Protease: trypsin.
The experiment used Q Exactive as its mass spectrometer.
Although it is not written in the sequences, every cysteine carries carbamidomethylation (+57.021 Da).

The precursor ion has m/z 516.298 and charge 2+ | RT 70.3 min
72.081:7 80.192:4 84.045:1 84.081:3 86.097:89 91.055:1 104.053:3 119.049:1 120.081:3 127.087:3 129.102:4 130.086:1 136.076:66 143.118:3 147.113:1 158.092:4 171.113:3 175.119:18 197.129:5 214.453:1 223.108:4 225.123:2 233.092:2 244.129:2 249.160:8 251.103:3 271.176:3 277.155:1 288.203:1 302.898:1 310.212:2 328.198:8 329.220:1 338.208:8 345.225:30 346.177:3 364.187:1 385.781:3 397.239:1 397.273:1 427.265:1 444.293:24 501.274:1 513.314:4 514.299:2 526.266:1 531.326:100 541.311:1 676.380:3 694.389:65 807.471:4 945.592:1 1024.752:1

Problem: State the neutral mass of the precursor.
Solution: The m/z less the proton mass (1.00728), all multiplied by 2, is 1030.581 Da.

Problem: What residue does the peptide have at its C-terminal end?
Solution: R (arginine).

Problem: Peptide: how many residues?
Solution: 9 residues long.

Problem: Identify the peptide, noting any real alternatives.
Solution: [-17.0265]-QLLYSVGIR
Probability: 99%

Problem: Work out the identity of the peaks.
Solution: y1 (175.119), y2 (288.203), y3 (345.225), y4 (444.293), y5 (531.326), y6 (694.389), y7 (807.471), b2 (225.123), b3 (338.208), b4 (501.274), y1-NH3 (158.092), y2-NH3 (271.176), y3-NH3 (328.198), y4-NH3 (427.265), y5-H2O (513.314), y5-NH3 (514.299), y6-H2O (676.380), a1 (84.045), a2 (197.129), a3 (310.212), internal GI-CO (143.118), internal GI (171.113), internal YS-CO (223.108), internal YS-H2O (233.092), internal SVG (244.129), internal LY-CO (249.160), internal YS (251.103), internal LY (277.155), internal LYS-H2O (346.177), internal LYS (364.187), imm. V (72.081), imm. L/I (86.097), imm. Y (136.076)

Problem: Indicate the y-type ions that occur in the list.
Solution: y1, y2, y3, y4, y5, y6 and y7.

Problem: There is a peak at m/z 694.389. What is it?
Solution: m/z 694.389 represents y6, namely the last 6 residues (YSVGIR), charge 1+.

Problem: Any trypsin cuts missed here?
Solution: Zero missed sites.